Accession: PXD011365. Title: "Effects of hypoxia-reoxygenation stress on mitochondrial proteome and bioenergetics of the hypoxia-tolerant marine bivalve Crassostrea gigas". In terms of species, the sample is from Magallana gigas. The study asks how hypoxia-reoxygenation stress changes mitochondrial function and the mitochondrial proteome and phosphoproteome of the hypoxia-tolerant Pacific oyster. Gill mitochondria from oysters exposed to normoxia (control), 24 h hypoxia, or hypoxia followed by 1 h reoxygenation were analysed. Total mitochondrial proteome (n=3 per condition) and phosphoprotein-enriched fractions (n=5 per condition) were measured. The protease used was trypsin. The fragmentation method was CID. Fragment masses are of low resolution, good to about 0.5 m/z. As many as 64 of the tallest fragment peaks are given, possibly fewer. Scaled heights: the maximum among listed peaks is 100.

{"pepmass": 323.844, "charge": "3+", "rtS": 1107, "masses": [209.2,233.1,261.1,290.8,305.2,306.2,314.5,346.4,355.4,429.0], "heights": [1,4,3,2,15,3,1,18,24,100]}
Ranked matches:
  IFEYNKR 99%
Share of listed intensity explained: 88%
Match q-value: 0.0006
Fragment assignments:
| m/z | ion |
|---|---|
| 290.8 | y4^2+ |
| 355.4 | y5^2+ |
| 429.0 | y6^2+ |
| 261.1 | b2 |
| 346.4 | y5-H2O^2+ |
| 233.1 | a2 |